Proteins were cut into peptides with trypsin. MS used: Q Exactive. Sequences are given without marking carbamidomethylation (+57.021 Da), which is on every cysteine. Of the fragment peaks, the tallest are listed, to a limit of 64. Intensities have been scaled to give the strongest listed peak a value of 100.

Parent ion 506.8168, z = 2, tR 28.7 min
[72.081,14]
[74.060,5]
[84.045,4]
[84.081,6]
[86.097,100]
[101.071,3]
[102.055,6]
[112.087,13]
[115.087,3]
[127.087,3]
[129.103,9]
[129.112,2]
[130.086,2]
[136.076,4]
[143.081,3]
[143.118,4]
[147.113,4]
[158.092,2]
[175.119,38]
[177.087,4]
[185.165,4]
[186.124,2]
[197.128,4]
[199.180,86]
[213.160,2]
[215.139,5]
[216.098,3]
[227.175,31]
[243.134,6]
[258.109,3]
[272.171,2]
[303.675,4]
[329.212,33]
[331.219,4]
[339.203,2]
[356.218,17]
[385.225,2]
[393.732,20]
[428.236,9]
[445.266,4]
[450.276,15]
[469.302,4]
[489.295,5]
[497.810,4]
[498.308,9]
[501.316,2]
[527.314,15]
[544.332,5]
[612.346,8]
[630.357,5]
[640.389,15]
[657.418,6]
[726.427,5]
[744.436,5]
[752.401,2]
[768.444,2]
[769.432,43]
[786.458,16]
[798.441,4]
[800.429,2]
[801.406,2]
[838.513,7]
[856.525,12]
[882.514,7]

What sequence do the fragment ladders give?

Precursor (2+) at m/z 506.8168: neutral mass 1011.619 Da.

y series from the C-terminal end, starting value H2O + H+ (19.018):
y1 175.119: +156.101 = R
y2 331.219: +156.100 = R
y3 445.266: +114.047 = N
y4 544.332: +99.066 = V
y5 657.418: +113.086 = L/I
y6 786.458: +129.040 = E
Between the last y ion and the whole peptide (MH+): 226.17 = a gap consistent with L/I + L/I

b ladder as read from the N-terminus, with a proton (1.007) as the base:
b2 227.175: +226.168 = a gap consistent with L/I + L/I
b3 356.218: +129.043 = E
b4 469.302: +113.084 = L/I
b 838.513: +369.211 = an open gap
Delta mass, final b ion to full peptide (MH+ minus water): 156.10 = R

Combined: (226.168 Da)ELVNRR. These steps give only the mass of each gap. L is written for L/I.

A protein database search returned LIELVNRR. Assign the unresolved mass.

226.168 = LI (calculated 226.168)
Calculated mass 1011.619 Da; observed 1011.619 Da.

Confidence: firm, 99%
Peak assignments:
86.097 L/I immonium
199.180 a2
769.432 y6-NH3
175.119 y1
329.212 y5^2+
227.175 b2
393.732 y6^2+
356.218 b3
786.458 y6
450.276 y7^2+
640.389 y5-NH3
72.081 V immonium
112.087 R-NH3 immonium
498.308 p-NH3^2+
428.236 y3-NH3
838.513 b7
882.514 y7-NH3
657.418 y5
243.134 int(IE)
102.055 E immonium
544.332 y4
215.139 int(IE-CO)
445.266 y3
469.302 b4
497.810 p-H2O^2+
185.165 int(LV-CO)
84.045 E-H2O immonium
331.219 y2
768.444 y6-H2O
213.160 int(LV)
129.112 R immonium
158.092 y1-NH3